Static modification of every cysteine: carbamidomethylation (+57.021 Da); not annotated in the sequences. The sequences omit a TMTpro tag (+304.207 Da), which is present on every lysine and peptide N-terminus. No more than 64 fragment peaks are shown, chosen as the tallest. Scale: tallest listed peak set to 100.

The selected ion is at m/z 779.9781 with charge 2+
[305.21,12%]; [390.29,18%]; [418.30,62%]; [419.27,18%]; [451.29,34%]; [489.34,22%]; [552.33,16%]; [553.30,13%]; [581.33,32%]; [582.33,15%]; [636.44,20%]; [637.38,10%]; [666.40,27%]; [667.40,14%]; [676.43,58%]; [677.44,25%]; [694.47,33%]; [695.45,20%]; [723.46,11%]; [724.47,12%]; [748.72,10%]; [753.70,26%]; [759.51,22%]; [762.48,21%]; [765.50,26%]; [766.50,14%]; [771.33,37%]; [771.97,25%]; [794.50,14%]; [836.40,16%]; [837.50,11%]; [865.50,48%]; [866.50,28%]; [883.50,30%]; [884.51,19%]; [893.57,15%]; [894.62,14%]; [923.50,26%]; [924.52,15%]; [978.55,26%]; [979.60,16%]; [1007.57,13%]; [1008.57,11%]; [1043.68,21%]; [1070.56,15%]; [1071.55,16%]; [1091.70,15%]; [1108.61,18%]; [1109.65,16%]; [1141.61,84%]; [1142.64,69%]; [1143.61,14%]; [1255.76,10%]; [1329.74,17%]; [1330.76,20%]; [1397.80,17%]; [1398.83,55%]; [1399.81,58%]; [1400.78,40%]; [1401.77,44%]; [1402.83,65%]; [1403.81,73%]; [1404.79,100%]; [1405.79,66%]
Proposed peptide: LYLAQNTK
ID confidence: confident, 99%
Also possible: -
Modified residues: only the fixed ones
Molecular formula: C59[13C]14H121N13[15N]4O19
Explained intensity: 43%
Bonds covered: 7 of 7
Source protein: LisH domain-containing protein ARMC9 (ARMC9, Q7Z3E5)
Taxon: Homo sapiens
Neutral mass: 1557.942 Da
Interpreted peaks: 390.29 is a1, 418.30 is b1, 419.27 is b1 isotope, 451.29 is y1, 552.33 is y2, 581.33 is b2, 582.33 is b2 isotope, 666.40 is y3 or a3, 676.43 is b3-H2O, 677.44 is b3-H2O isotope, 694.47 is b3, 765.50 is b4, 766.50 is b4 isotope, 771.33 is prec-H2O 2+, 794.50 is y4, 865.50 is y5, 866.50 is y5 isotope, 893.57 is b5, 978.55 is y6, 979.60 is y6 isotope, 1007.57 is b6, 1008.57 is b6 isotope, 1108.61 is b7, 1109.65 is b7 isotope, 1141.61 is y7, 1142.64 is y7 isotope

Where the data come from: This sample is of Homo sapiens origin. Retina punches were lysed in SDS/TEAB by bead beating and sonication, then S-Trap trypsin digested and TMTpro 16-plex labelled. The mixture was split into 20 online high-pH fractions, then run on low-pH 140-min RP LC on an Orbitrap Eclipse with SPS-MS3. Experimental condition: material: retina (macular punch inferior to fovea); mixed in multiplex: post-mortem interval 12 h and 18 h, 7 donors; fraction: high pH fraction 34% acetonitrile. The digestion used trypsin. Acquisition: CID on Orbitrap Eclipse. Expect fragment mass errors of up to 0.5 m/z.